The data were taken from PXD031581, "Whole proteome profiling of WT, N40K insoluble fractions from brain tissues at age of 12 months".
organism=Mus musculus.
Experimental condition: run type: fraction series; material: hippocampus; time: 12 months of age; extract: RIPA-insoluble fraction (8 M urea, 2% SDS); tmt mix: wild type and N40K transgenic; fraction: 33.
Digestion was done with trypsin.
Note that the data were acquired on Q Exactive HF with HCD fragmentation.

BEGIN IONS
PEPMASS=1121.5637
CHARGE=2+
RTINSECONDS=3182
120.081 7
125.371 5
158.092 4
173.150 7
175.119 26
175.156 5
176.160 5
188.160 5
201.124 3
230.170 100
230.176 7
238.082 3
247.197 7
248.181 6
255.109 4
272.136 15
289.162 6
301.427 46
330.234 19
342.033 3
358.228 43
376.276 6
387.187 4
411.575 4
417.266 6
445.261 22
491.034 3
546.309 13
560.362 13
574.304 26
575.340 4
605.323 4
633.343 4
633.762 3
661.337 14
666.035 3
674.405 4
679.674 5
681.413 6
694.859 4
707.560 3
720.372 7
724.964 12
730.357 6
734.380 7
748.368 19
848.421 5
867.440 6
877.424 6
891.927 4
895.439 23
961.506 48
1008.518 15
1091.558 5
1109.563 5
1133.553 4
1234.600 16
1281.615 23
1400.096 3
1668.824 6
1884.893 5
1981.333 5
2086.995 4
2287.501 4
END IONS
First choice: [TMT6plex]-QSESSFITGDINSSASLNR
Reliability: very high, 99%
Modifications: a TMT 6/10/11-plex tag on the N-terminus; Precursor mass error: +2.3 ppm; Intensity explained: 72%; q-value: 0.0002; Measured neutral mass: 2241.113 Da; Order not fixed by the main ion series: G9-D10, S13-L17
Labelled peaks: 175.119 = y1+ +R, 289.162 = y2+ +N, 734.380 = y7+, 848.421 = y8+ +N, 961.506 = y9+ +I, 1133.553 = y11+ +GD, 1234.600 = y12+ +T, 1668.824 = y16+, 1884.893 = y18+ +SE, 358.228 = b1+ +[TMT6plex]-Q, 445.261 = b2+ +S, 574.304 = b3+ +E, 661.337 = b4+ +S, 748.368 = b5+ +S, 895.439 = b6+ +F, 1008.518 = b7+ +I, 1109.563 = b8+ +T, 1281.615 = b10+ +GD, 158.092 = y1-NH3+, 272.136 = y2-NH3+, 730.357 = b5-H2O+, 877.424 = b6-H2O+, 1091.558 = b8-H2O+, 330.234 = a1+, 417.266 = a2+, 546.309 = a3+, 633.343 = a4+, 720.372 = a5+, 867.440 = a6+, 201.124 = internal SL, 387.187 = internal ITGD, 120.081 = imm. F, 230.170 = intact tag